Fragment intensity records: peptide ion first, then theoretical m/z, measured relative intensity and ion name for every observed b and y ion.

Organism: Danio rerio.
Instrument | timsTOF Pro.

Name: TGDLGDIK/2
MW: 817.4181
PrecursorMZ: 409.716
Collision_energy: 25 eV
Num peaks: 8
260.197 51 y2
274.103 51 b3
375.224 40 y3
432.245 100 y4
545.329 44 y5
559.236 12 b6
660.356 65 y6
717.378 57 y7

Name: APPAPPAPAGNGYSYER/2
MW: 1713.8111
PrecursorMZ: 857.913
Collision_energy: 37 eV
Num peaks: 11
266.150 29 b3
337.187 98 b4
434.240 36 b5
531.293 23 b6
554.257 47 y4
602.330 100 b7
774.342 10 y6
1113.496 30 y10
1184.533 10 y11
1281.586 8 y12
1378.639 35 y13

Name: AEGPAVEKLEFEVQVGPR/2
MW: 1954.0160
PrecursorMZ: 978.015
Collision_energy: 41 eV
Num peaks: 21
258.108 22 b3
272.172 9 y2
329.193 28 y3
355.161 33 b4
426.198 48 b5
428.262 66 y4
525.267 50 b6
556.320 30 y5
654.309 48 b7
655.389 37 y6
782.404 10 b8
784.431 100 y7
895.488 75 b9
931.500 16 y8
1024.531 9 b10
1060.542 36 y9
1171.599 20 b11
1173.626 39 y10
1300.642 8 b12
1301.721 45 y11
1430.764 8 y12